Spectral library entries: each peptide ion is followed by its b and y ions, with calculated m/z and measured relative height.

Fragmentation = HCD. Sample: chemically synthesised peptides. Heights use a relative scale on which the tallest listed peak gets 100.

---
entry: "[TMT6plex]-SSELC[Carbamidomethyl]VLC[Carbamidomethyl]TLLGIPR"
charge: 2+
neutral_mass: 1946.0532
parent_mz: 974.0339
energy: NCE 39
mass_to_charge: [175.119,272.172,317.202,385.256,404.234,442.277,533.277,555.361,646.361,668.445,769.493,806.392,905.460,929.524,1018.544,1042.608,1141.676,1178.575,1279.622,1301.707,1392.706,1414.791,1505.791,1543.833,1562.812,1630.865,1772.949]
intensity: [23,74,53,10,29,27,100,13,47,11,13,70,68,27,40,27,17,12,13,30,10,18,4,8,7,9,5]
annotation: ["y1","y2","b1","y3","b2","y4","b3","y5","b4","y6","y7","b5","b6","y8","b7","y9","y10","b8","b9","y11","b10","y12","b11","y13","b12","y14","b14"]

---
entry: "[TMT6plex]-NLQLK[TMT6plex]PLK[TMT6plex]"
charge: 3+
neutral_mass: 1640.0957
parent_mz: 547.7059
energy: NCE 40
mass_to_charge: [344.213,376.276,457.297,472.339,489.360,528.352,576.879,585.356,586.413,592.910,633.421,649.452,698.440,943.670,1055.698,1056.755,1184.813]
intensity: [39,41,25,13,9,34,2,45,100,10,7,11,25,7,3,4,1]
annotation: ["b1","y1","b2","y4^2","y2","b5^2","b6^2","b3","y3","y6^2","b7^2","y7^2","b4","y4","b5","y5","y6"]

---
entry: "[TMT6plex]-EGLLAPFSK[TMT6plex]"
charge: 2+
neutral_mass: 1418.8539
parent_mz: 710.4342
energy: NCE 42
mass_to_charge: [354.218,359.213,376.276,416.234,463.308,529.318,610.376,642.402,707.429,713.440,778.466,810.492,891.550,957.561,1004.634,1044.593,1061.656]
intensity: [2,47,35,66,38,100,10,70,87,46,27,1,9,3,2,1,5]
annotation: ["y4^2","b1","y1","b2","y2","b3","y3","b4","y4","b5","y5","b6","y6","b7","y7","b8","y8"]

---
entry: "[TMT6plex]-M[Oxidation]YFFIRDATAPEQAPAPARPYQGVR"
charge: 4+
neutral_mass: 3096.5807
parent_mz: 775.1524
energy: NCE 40
mass_to_charge: [175.119,274.187,331.209,377.206,459.267,522.291,540.269,546.290,557.809,606.336,609.813,622.331,641.854,687.337,695.855,705.884,719.383,731.374,755.401,770.405,804.424,818.931,834.406,844.421,853.447,854.450,904.974,907.801,908.451,940.492,943.969,946.522,998.006,1211.664]
intensity: [100,3,9,6,6,17,6,6,6,37,3,3,23,14,9,49,71,31,20,69,11,86,17,14,17,37,20,17,23,49,6,6,29,11]
annotation: ["y1","y2","y3","b1","y4","y9^2","b2","y15^3","y10^2","y11^2","b7^2","y5","y12^2","b3","b9^2","y13^2","y6","b10^2","y21^3","y14^2","y22^3","y15^2","b4","b12^2","y23^3","y16^2","y17^2","y24^3","b13^2","y18^2","b14^2","y8","y19^2","y11"]

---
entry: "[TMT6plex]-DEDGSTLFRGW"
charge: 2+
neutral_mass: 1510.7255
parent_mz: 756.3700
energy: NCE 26
mass_to_charge: [205.097,262.119,345.197,418.220,474.240,565.288,589.267,625.814,646.288,654.325,678.372,733.320,834.368,866.452,923.473,947.452,1038.500,1094.520,1167.543]
intensity: [3,8,23,3,16,4,97,55,5,10,3,8,14,5,100,26,16,16,20]
annotation: ["y1","y2","b1","y3","b2","y4","b3","b9^2","b4","b10^2","y5","b5","b6","y7","y8","b7","y9","b8","y10"]

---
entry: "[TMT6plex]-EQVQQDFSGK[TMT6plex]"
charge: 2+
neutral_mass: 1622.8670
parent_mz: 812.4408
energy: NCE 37
mass_to_charge: [359.213,376.276,433.297,487.271,520.329,586.340,667.398,714.398,782.425,842.457,910.483,957.484,1038.542,1104.552,1137.610,1191.584,1248.606,1265.669]
intensity: [65,18,35,100,37,51,72,39,33,18,25,59,27,12,16,8,10,11]
annotation: ["b1","y1","y2","b2","y3","b3","y4","b4","y5","b5","y6","b6","y7","b7","y8","b8","b9","y9"]

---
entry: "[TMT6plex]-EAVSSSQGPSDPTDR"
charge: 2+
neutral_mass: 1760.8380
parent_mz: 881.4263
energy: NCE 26
mass_to_charge: [175.119,359.213,430.250,488.246,529.318,603.273,616.350,703.382,787.358,790.414,844.380,918.473,972.438,975.494,1059.470,1146.502,1159.579,1233.534,1274.606,1332.603,1403.640,1587.734]
intensity: [18,7,5,100,11,1,4,3,2,3,5,7,1,5,2,2,1,8,74,3,5,10]
annotation: ["y1","b1","b2","y4","b3","y5","b4","b5","y7","b6","y8","b7","y9","b8","y10","y11","b10","y12","b11","y13","y14","b14"]

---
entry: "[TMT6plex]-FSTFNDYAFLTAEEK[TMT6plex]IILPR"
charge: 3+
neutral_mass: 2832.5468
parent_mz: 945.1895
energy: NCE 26
mass_to_charge: [272.172,377.239,385.256,484.845,549.366,699.930,756.472,941.457,947.056,1097.724,1168.614,1175.557,1225.156,1229.165,1281.698,1398.852]
intensity: [86,43,43,43,29,14,29,86,100,14,14,14,57,43,57,14]
annotation: ["y2","b1","y3","y6^2","y7^2","y10^2","y11^2","b6","y14^2","y7","b16^2","b8","b17^2","y19^2","b18^2","y10"]

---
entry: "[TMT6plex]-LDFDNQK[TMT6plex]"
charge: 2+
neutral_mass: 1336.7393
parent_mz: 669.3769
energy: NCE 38
mass_to_charge: [343.254,376.276,458.281,504.334,605.350,618.377,720.377,733.404,834.419,880.473,962.478,995.500]
intensity: [44,51,100,20,10,58,57,11,12,24,9,16]
annotation: ["b1","y1","b2","y2","b3","y3","b4","y4","b5","y5","b6","y6"]

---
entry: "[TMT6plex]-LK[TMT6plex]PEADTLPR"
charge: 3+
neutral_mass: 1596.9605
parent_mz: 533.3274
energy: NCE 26
mass_to_charge: [175.119,272.172,343.254,350.760,449.735,463.807,486.303,499.326,556.839,607.363,628.364,663.905,672.367,712.432,898.463]
intensity: [4,4,4,26,1,12,48,2,100,11,11,22,5,4,12]
annotation: ["y1","y2","b1","b2^2","y8^2","b4^2","y4","b5^2","b6^2","b7^2","y9^2","b8^2","y6","b9^2","y8"]

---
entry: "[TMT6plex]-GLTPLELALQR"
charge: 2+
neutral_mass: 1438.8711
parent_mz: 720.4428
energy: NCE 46
mass_to_charge: [175.119,287.192,303.178,400.276,416.262,487.299,501.323,598.376,600.383,711.460,729.425,840.503,842.509,939.562,953.587,1024.624,1040.610,1153.694]
intensity: [87,79,14,66,11,15,100,3,34,43,7,85,6,28,15,8,4,2]
annotation: ["y1","b1","y2","b2","y3","y4","b3","b4","y5","b5","y6","b6","y7","y8","b7","b8","y9","y10"]